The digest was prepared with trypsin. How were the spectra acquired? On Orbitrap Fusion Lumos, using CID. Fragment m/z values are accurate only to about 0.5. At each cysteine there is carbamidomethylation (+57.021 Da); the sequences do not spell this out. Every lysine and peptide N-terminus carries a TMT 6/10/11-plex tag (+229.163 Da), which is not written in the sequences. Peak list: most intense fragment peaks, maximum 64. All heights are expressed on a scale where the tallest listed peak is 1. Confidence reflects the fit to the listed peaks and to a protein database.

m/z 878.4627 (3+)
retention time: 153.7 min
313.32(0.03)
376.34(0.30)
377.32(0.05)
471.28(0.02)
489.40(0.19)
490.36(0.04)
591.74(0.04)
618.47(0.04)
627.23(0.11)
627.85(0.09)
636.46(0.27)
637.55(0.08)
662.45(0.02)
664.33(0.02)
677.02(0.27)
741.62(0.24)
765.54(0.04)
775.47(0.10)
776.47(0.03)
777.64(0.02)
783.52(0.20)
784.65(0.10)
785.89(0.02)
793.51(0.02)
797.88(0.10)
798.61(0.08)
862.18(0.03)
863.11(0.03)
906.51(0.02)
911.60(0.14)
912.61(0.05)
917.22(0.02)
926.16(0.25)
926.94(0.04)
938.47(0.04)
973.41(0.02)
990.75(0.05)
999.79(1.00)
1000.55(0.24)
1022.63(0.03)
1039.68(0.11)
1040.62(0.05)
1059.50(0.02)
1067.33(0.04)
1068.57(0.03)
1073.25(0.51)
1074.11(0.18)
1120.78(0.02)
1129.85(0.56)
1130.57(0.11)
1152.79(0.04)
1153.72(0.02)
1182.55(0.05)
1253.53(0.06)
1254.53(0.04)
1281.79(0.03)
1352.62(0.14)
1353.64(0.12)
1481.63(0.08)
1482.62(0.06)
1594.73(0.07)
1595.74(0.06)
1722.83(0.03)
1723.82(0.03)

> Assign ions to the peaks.
999.79 (b(15)++); 1129.85 (b(17)++); 1073.25 (b(16)++); 376.34 (y(1)); 636.46 (y(3)); 677.02 (b(10)++); 926.16 (b(14)++); 741.62 (b(11)++); 783.52 (y(4)); 489.40 (y(2)); 1352.62 (b(10)); 911.60 (y(5)); 1353.64 (b(10) 13C); 627.23 (b(9)++); 1039.68 (y(6)); 797.88 (b(12)++); 784.65 (y(4) 13C); 775.47 (b(5)); 1481.63 (b(11)); 637.55 (y(3) 13C); 1594.73 (b(12)); 1595.74 (b(12) 13C); 1482.62 (b(11) 13C); 1253.53 (b(9)); 1040.62 (y(6) 13C); 912.61 (y(5) 13C); 377.32 (y(1) 13C); 1182.55 (b(8)); 938.47 (b(6)); 1152.79 (y(7)); 1254.53 (b(9) 13C); 765.54 (y(4)-H2O); 490.36 (y(2) 13C); 1723.82 (b(13) 13C); 1722.83 (b(13)); 1281.79 (y(8)); 1022.63 (y(6)-NH3); 776.47 (b(5) 13C); 862.18 (b(13)++); 1120.78 (b(17)-H2O++); 662.45 (b(4)); 1153.72 (y(7) 13C)

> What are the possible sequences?
TDSEIYEDAVELQQFFIK, very high, 99%

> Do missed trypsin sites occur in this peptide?
The peptide contains none.

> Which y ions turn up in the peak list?
y1, y2, y3, y4, y5, y6, y7 and y8.

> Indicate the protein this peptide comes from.
Protein polybromo-1 (PBRM1, Q86U86), residues 857 to 874.

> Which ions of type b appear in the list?
b4, b5, b6, b8, b9, b10, b11, b12, b13, b14, b15, b16 and b17.